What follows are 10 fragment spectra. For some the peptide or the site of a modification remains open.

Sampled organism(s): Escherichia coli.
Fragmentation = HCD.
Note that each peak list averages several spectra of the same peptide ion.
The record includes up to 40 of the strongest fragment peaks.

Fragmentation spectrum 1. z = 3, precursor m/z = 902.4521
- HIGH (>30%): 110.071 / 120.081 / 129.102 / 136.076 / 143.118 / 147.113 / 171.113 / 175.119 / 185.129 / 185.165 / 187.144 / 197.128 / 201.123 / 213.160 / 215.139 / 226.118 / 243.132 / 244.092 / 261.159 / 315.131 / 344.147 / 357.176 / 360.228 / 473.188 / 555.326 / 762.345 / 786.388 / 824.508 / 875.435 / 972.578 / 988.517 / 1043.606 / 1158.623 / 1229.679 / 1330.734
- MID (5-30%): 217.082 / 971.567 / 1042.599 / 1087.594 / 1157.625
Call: VAVDALN[+0.9840]EALDSYQQVLLTHYGER
Reliability: 90%
Monoisotopic mass: 2704.3344 Da
Peak labels:
171.113,b2
175.119,y1
143.118,a2
110.071,immonium H
136.076,immonium Y
988.517,y8
762.345,y6
357.176,internal AVDA
875.435,y7
1087.594,y9

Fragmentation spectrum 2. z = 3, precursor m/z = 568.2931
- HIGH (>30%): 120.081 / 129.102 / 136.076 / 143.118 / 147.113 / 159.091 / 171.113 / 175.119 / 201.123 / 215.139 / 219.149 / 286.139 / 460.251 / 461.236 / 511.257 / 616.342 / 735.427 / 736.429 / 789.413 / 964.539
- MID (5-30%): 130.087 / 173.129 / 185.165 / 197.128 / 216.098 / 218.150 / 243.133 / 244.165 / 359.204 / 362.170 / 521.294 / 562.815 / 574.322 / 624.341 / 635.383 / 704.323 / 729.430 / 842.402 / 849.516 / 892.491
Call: VFDVNEPLSQIN[+0.9840]QAK
Reliability: 98%
Monoisotopic mass: 1701.8574 Da
Peak labels:
120.081,immonium F
129.102,y1-H2O
201.123,y2-NH3
461.236,b4
789.413,y7
147.113,y1
219.149,a2
574.322,y5
704.323,b6
130.087,y1-NH3
218.150,y2
362.170,b3

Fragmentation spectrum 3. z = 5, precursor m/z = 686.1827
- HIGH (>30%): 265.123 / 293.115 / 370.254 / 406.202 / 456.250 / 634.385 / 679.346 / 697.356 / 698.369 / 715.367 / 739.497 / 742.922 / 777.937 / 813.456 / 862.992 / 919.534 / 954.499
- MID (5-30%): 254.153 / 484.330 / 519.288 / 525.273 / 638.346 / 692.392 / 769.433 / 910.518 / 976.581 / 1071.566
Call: VQEVTASLSGVYELILVAATDGTLAADVRPLVR
Reliability: 90%
Monoisotopic mass: 3425.8770 Da
Peak labels:
813.456,y16 2+
739.497,y6
777.937,y15 2+
634.385,y12 2+
862.992,y17 2+
293.115,internal YE
954.499,b10-H2O
697.356,b7-H2O
406.202,internal YEL
919.534,y18 2+
370.254,y6 2+
715.367,b7
456.250,b4
265.123,internal YE-CO
698.369,b7-H2O M+1
1071.566,b11
910.518,y18-H2O 2+
769.433,y15-NH3 2+
519.288,internal YELI
484.330,y4

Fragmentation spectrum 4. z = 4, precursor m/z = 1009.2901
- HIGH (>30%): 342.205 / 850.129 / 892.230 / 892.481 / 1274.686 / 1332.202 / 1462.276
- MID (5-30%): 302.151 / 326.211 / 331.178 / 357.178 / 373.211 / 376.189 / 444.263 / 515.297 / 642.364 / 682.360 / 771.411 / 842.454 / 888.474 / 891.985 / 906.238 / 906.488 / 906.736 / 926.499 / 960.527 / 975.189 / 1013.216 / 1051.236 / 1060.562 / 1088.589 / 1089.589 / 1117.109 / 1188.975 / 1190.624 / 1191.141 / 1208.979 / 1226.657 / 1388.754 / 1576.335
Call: VEIAGPGFINIFLDPAFLAEHVQQALASDRLGVATPEK
Reliability: 90%
Monoisotopic mass: 4033.1313 Da
Peak labels:
1274.686,y24 2+
892.481,y17 2+ M+1
1462.276,y27 2+
1332.202,y25 2+
850.129,y24 3+
342.205,b3
1388.754,y26 2+
975.189,y27 3+
891.985,y17 2+
373.211,y3
1060.562,y20 2+
888.474,y25 3+
960.527,y18 2+
771.411,b8
1188.975,y33 3+
302.151,internal PGF
642.364,internal PGFINI
842.454,y16 2+
1117.109,y21 2+
1088.589,y30 3+
1226.657,y12-NH3
376.189,internal FLD

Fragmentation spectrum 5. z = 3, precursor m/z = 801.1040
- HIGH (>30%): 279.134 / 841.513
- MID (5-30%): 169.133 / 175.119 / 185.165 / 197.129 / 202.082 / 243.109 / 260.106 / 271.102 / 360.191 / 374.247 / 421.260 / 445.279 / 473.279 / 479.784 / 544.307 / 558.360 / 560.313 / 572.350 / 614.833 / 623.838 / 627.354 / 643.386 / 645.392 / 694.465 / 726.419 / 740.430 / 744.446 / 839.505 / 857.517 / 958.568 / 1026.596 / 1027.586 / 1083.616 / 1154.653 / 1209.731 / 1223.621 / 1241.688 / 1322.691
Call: VPYIVATITSN[+0.9840]SAGGQPVSLANLK
Reliability: 99%
Monoisotopic mass: 2400.2900 Da
Peak labels:
841.513,y8
1083.616,y11
645.392,y6
473.279,b4
421.260,y8 2+
445.279,y4
839.505,b8-H2O
744.446,b7
726.419,b7-H2O
169.133,a2
197.129,b2
1154.653,y12
1026.596,y10
857.517,b8
572.350,b5
643.386,b6
374.247,y3
360.191,b3
243.109,internal GGQ
558.360,y5
544.307,internal PYIVA
1027.586,b10-H2O
958.568,b9
1241.688,y13

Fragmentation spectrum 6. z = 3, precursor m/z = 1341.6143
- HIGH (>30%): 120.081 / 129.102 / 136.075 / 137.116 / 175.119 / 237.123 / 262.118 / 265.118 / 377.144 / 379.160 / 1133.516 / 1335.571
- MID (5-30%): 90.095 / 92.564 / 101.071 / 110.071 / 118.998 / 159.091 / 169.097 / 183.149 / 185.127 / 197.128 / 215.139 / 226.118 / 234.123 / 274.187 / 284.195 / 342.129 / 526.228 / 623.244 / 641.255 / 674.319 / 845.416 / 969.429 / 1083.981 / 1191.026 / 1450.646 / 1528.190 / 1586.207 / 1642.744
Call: TYNFDVIDGVNYQIDVTQPARYDGECQMINANAER
Reliability: 90%
Monoisotopic mass: 4021.8211 Da
Peak labels:
237.123,a2
136.075,immonium Y
265.118,b2
377.144,internal NFD
262.118,internal NF
175.119,y1
120.081,immonium F
379.160,b3
1133.516,y20 2+
1335.571,y12
969.429,y17 2+
101.071,immonium Q
234.123,internal NF-CO
226.118,internal QP
641.255,b5
1528.190,y27 2+
526.228,b4
674.319,y6
169.097,internal PA
1191.026,y21 2+
623.244,b5-H2O
1083.981,y19 2+

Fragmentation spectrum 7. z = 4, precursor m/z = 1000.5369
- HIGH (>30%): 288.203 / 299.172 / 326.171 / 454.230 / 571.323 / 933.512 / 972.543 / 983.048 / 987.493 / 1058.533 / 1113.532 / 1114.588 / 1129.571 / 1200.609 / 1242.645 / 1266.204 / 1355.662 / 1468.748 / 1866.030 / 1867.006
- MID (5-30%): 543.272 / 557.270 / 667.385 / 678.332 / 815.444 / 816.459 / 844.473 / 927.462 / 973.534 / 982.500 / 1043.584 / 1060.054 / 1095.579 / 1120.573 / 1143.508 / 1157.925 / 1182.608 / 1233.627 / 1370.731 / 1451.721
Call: VINDKGENGWLEIPIDQLVPGDIIKLAAGDMIPADLR
Reliability: 90%
Monoisotopic mass: 3998.1187 Da
Peak labels:
933.512,y18 2+
1266.204,y24 2+
288.203,y2
1866.030,y18
1867.006,y18 M+1
571.323,y5
1468.748,b13
1129.571,y11
1355.662,b12
1058.533,y10
987.493,y9
454.230,internal PIDQ
983.048,y19 2+
1242.645,y12
1113.532,b10
326.171,internal PID
844.473,y24 3+
816.459,y7 M+1
815.444,y7
678.332,b12 2+
557.270,b10 2+
667.385,y6-NH3
927.462,b9
1370.731,y13
1451.721,b13-NH3

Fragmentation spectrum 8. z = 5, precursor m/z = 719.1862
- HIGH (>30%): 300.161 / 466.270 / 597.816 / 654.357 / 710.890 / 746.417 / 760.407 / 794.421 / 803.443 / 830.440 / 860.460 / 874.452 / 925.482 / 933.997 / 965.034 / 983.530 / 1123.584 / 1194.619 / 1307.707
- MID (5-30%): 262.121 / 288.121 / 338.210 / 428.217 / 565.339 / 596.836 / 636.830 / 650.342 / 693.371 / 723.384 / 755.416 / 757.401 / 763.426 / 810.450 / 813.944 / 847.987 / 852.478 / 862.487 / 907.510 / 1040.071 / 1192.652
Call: VAELTGGDSLKSNIQLVFNNAILASEIAKEYQR
Reliability: 99%
Monoisotopic mass: 3590.8944 Da
Peak labels:
933.997,y16 2+
654.357,y11 2+
1194.619,y10
1307.707,y11
983.530,y17 2+
300.161,b3
860.460,y15 2+
597.816,y10 2+
1123.584,y9
794.421,y6
803.443,y14 2+
746.417,y13 2+
757.401,b15 2+
288.121,internal ASE
907.510,y7
1040.071,y18 2+
693.371,b14 2+
723.384,y5
813.944,b16 2+
262.121,internal FN
636.830,b13 2+

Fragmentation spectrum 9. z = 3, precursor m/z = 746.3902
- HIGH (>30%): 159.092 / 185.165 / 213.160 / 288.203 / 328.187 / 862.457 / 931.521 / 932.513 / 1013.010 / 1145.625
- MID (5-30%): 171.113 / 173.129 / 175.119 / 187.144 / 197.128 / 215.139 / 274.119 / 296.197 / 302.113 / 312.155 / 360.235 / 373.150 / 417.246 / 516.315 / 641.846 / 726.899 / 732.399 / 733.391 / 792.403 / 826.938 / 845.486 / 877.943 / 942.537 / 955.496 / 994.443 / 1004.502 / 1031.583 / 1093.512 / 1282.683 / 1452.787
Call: VLDWAAEGLHNVSISQ[+0.9840]VELR
Reliability: 95%
Runners-up: VLDWAAEGLHN[+0.9840]VSISQVELR, 5%
Monoisotopic mass: 2236.1488 Da
Peak labels, assuming the first:
185.165,a2
1013.010,y18 2+
159.092,immonium W
932.513,y8
213.160,b2
862.457,y16 2+
328.187,b3
288.203,y2
1145.625,y10
175.119,y1
826.938,y15 2+
732.399,y6
955.496,b9
1282.683,y11
373.150,internal DWA
302.113,internal DW
641.846,y11 2+
274.119,internal DW-CO
1031.583,y9
516.315,y4
1452.787,y13
1004.502,y18-NH3 2+
733.391,y6 M+1
726.899,y13 2+
417.246,y3
845.486,y7
171.113,internal GL

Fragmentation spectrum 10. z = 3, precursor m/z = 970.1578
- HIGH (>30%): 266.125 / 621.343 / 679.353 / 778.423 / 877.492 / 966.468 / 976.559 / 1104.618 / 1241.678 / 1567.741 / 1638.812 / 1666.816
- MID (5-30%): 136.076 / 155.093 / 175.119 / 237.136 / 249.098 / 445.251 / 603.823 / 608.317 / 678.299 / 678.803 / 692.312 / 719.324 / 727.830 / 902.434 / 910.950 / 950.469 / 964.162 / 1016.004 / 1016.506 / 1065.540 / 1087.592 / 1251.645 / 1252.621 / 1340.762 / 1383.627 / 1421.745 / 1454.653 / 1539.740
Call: VSETTFGRDFN[+0.9840]EALVHQVVVAYAAGAR
Reliability: 80%
Runners-up: VSETTFGRDFNEALVHQ[+0.9840]VVVAYAAGAR, 10%
Peak labels, assuming the first:
976.559,y10
1104.618,y11
877.492,y9
1241.678,y12
778.423,y8
679.353,y7
621.343,y12 2+
266.125,internal HQ
175.119,y1
608.317,y6
964.162,precursor-H2O 3+
237.136,internal VH
1087.592,y11-NH3
136.076,immonium Y
719.324,b13-H2O 2+
445.251,y5